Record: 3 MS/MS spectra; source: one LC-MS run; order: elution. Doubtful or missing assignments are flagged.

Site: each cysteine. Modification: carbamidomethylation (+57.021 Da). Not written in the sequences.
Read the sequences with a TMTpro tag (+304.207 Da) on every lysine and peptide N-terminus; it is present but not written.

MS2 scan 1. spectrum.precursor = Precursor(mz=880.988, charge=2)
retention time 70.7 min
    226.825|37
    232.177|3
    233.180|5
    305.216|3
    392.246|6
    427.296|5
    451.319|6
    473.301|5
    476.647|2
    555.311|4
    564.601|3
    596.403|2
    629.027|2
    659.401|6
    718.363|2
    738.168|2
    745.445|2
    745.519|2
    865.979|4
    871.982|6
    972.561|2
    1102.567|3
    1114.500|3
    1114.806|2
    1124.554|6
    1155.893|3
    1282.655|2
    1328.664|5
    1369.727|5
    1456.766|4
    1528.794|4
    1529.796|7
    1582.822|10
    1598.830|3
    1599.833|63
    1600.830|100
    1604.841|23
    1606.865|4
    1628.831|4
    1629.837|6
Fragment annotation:
m/z 451.319: y1
m/z 972.561: y6
m/z 1369.727: y9
m/z 392.246: b1
m/z 555.311: b2
m/z 1124.554: b7
m/z 871.982: precursor-H2O 2+
m/z 305.216: cleaved tag
Best hit: SYYALAESVK, carrying a sodium ion in place of a proton (+21.982 Da) at an undetermined site (0.40)

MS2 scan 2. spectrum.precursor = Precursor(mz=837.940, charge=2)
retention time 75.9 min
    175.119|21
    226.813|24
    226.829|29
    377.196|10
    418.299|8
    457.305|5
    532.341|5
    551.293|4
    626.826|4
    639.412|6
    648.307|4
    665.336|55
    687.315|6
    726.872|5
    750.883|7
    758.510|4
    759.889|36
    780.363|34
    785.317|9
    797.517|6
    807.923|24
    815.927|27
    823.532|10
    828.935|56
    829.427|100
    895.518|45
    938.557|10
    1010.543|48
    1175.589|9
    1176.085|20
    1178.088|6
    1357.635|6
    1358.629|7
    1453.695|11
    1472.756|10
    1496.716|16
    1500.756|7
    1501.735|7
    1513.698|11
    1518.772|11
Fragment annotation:
m/z 175.119: y1
m/z 551.293: y4
m/z 665.336: y5
m/z 780.363: y6
m/z 418.299: b1
m/z 532.341: b2
m/z 758.510: b4
m/z 895.518: b5
m/z 1010.543: b6
m/z 1500.756: b10
m/z 648.307: y5-NH3
m/z 828.935: precursor-H2O 2+
m/z 829.427: precursor-NH3 2+
Best hit: INLLDDNQFTR and a sodium ion in place of a proton (+21.982 Da), position not fixed by the fragments (0.90)

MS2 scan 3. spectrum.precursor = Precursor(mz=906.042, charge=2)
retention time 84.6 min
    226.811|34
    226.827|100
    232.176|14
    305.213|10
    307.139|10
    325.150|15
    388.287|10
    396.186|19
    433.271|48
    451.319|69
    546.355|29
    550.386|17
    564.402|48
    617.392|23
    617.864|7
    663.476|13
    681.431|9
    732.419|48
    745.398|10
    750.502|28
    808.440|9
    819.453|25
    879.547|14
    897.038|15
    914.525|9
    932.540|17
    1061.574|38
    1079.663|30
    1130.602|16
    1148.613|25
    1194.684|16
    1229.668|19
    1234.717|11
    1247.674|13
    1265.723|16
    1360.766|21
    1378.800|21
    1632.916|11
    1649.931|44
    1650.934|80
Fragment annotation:
m/z 451.319: y1
m/z 564.402: y2
m/z 663.476: y3
m/z 750.502: y4
m/z 879.547: y5
m/z 1079.663: y7
m/z 1194.684: y8
m/z 1265.723: y9
m/z 1378.800: y10
m/z 433.271: b1
m/z 546.355: b2
m/z 617.392: b3
m/z 732.419: b4
m/z 819.453: b5
m/z 932.540: b6
m/z 1061.574: b7
m/z 1148.613: b8
m/z 1247.674: b9
m/z 1360.766: b10
m/z 914.525: b6-H2O
m/z 1130.602: b8-H2O
m/z 1229.668: b9-H2O
m/z 897.038: precursor-H2O 2+
m/z 305.213: cleaved tag
Best hit: QLADSLESVLK (0.99)
Matched intensity: 61%
Bonds covered: 10 of 10

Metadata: Proteins were cut into peptides with trypsin. The spectra were recorded on Orbitrap Fusion Lumos.